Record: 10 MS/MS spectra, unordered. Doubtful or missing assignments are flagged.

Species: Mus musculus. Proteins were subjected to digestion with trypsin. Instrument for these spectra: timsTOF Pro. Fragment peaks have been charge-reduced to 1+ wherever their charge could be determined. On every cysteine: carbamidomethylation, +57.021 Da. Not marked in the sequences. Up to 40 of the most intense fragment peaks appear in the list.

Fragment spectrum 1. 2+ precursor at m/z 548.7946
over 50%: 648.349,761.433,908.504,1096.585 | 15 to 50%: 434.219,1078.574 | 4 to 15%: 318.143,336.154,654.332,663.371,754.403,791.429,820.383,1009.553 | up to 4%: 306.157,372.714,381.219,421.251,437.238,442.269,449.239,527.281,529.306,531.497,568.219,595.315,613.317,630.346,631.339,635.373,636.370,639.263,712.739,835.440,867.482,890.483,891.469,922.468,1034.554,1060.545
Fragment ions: y2 +MR (306.157) | y3 +Q (434.219) | y4 +K[hydroxyisobutyryl] (648.349) | y5 +I (761.433) | y5^2 (381.219) | y6 +F (908.504) | y7 +T (1009.553) | b3 +STF (336.154) | b4 +I (449.239) | b5 +K[hydroxyisobutyryl] (663.371) | b6 +Q (791.429) | b7 +M (922.468) | y6-NH3 (891.469) | b3-H2O (318.143) | a5 (635.373) | prec (1096.585)
ID: STFIK[hydroxyisobutyryl]QMR (prob. 85%); alternatively STFLK[hydroxyisobutyryl]QMR (prob. 5%)
Matched intensity: 81%
Residues whose order the peaks leave open: none

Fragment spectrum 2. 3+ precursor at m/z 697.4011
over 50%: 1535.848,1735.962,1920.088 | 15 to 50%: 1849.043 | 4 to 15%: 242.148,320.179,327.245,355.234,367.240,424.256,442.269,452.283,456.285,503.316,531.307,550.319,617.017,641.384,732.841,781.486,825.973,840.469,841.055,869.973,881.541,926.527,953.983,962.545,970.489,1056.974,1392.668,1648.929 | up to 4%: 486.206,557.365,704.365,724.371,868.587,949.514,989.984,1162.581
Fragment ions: y7 (840.469) | y13 (1535.848) | y14 +L (1648.929) | y15 +S (1735.962) | y16 +I (1849.043) | y16^3 (617.017) | y17 +A (1920.088) | b3 +AVA (242.148) | b4 +I (355.234) | b5 +S (442.269) | y6-NH3 (724.371) | b5-H2O (424.256)
ID: AVAISLPK[hydroxyisobutyryl]GVVEVTHDLQK (prob. 40%)

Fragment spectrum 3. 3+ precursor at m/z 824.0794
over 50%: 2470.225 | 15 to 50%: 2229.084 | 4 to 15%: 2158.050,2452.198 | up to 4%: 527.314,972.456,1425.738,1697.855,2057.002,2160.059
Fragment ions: y11 (1425.738) | y14 +QSG (1697.855) | y16^2 +DM (972.456) | y17 +L (2057.002) | y18 +T (2158.050) | y19 +A (2229.084) | b5 (527.314) | prec (2470.225)
ID: LQATLDMQSGIIHAAEEK[hydroxyisobutyryl]DWK (prob. 35%)

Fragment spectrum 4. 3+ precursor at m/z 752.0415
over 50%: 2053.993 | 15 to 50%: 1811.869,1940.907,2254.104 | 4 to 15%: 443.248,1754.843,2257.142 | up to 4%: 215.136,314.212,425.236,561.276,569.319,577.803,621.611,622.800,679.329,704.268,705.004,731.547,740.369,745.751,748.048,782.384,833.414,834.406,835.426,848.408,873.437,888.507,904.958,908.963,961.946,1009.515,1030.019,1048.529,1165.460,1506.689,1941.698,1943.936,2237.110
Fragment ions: y5 (561.276) | y7 +K[hydroxyisobutyryl]I (888.507) | y8 +C (1048.529) | y13^2 (834.406) | y14 +S (1754.843) | y15 +G (1811.869) | y16 +E (1940.907) | y17 +L (2053.993) | b3 +SIL (314.212) | b4 +E (443.248) | y16-H2O^2 (961.946) | b4-H2O (425.236) | prec (2254.104)
ID: SILEGSDEYLVCK[hydroxyisobutyryl]IHYGGK (prob. 40%)

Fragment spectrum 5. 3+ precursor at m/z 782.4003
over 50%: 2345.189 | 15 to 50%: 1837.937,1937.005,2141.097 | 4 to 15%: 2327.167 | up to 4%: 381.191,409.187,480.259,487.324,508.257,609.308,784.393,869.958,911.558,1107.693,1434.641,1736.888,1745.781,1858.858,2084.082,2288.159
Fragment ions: -
ID: unassigned

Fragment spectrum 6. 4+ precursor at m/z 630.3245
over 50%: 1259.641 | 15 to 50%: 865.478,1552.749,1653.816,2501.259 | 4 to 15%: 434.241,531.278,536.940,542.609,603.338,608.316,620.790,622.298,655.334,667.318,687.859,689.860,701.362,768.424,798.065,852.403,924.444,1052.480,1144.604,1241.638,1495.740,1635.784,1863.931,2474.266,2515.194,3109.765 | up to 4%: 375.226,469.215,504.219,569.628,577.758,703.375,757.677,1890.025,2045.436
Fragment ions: y5 (655.334) | y6 +L (768.424) | y7 +P (865.478) | y11 (1241.638) | b6 (852.403) | b8 +AE (1052.480) | b12 (1495.740) | b13 +G (1552.749) | b14 +T (1653.816) | b16 +PL (1863.931) | b10-H2O (1259.641) | b14-H2O (1635.784)
ID: AHQDK[hydroxyisobutyryl]WAEKPAFGTPLEEHLK (prob. 35%)

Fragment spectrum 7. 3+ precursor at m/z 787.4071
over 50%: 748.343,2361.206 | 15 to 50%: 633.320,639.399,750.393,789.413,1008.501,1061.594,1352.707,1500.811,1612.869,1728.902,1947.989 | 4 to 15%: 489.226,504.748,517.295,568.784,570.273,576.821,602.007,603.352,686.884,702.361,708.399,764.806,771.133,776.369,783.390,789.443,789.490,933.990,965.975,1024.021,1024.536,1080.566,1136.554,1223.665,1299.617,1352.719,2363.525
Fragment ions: y4 (633.320) | y5 +D (748.343) | y7 +FL (1008.501) | y7^2 (504.748) | y8 +Q (1136.554) | y8^2 (568.784) | y9 +Y (1299.617) | y15 (1947.989) | y16^2 +V (1024.021) | y17^2 +L (1080.566) | b6 (639.399) | b10 (1061.594) | b12 +YQ (1352.719) | b13^2 +F (750.393) | b14 +L (1612.869) | y15-NH3^2 (965.975)
ID: AELVLLDHGLYQFLDEK[hydroxyisobutyryl]DR (prob. 85%)
Matched intensity: 51%
Protein: Uncharacterized aarF domain-containing protein kinase 5 (Adck5, Q80V03)
Organism: Mus musculus
Residues whose order the peaks leave open: A1-E2, D7-L10, E16-R19

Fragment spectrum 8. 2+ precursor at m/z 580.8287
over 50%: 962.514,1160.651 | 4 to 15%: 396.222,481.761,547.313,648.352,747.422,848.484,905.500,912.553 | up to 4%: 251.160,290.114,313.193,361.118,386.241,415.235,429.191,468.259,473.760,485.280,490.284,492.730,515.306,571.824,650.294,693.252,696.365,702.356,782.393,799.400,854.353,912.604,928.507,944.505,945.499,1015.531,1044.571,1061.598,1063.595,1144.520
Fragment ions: y3 +EK[hydroxyisobutyryl]K (490.284) | y4 +G (547.313) | y5 +T (648.352) | y6 +V (747.422) | y7 +T (848.484) | y8 +G (905.500) | y9 +G (962.514) | y9^2 (481.761) | y10 +V (1061.598) | b4 (313.193) | y9-H2O (944.505) | y9-NH3 (945.499) | y10-NH3 (1044.571) | b5-H2O (396.222) | b9-H2O (782.393) | prec-H2O^2 (571.824) | prec (1160.651)
ID: VVGGTVTGEK[hydroxyisobutyryl]K (prob. 80%); alternatively VVGGTVTGEKK[hydroxyisobutyryl] (prob. 10%)
Protein: Adhesion G protein-coupled receptor E1 (Adgre1, Q61549)
Organism: Mus musculus

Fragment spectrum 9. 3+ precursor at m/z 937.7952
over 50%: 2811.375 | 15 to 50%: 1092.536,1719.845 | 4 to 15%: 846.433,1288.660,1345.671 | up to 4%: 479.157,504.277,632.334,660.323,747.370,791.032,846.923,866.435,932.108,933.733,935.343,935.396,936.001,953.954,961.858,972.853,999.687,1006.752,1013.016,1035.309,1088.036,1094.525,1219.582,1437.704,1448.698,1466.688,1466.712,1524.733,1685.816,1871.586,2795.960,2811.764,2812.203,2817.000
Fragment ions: -
ID: unidentified

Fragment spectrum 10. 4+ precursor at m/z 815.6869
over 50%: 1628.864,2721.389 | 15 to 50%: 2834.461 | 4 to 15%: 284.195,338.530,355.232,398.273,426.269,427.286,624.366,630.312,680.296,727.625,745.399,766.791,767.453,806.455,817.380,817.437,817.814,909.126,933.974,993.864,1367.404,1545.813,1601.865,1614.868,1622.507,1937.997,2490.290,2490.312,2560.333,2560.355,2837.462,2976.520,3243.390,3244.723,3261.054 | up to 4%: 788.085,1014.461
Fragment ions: y7 (767.453) | y16^2 (933.974) | y17 +A (1937.997) | y23 (2490.312) | y25 +CA (2721.389) | y26 +I (2834.461) | y28 +AA (2976.520) | y30^2 +LI (1601.865) | b3 +GLI (284.195) | b4 +A (355.232) | b5 +A (426.269) | a5 (398.273)
ID: GLIAAICAGPTALLAHEVGFGCK[hydroxyisobutyryl]VTTHPLAK (prob. 25%)